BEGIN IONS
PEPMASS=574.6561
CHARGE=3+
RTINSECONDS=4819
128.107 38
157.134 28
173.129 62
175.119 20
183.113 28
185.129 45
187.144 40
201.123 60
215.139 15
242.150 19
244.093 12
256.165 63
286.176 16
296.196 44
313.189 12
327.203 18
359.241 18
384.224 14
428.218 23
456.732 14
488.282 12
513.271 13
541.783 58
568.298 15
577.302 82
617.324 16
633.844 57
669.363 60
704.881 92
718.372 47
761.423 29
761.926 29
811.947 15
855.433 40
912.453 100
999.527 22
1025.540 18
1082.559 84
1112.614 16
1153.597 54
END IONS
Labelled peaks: no ion series assigned
First choice: no peptide assigned

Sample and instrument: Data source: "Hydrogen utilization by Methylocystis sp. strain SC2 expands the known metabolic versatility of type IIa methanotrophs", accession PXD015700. Sample: Methylocystis hydrogenophila. Experimental condition: strain: SC2; material: cells. Proteins were subjected to digestion with trypsin. Source instrument: Q Exactive.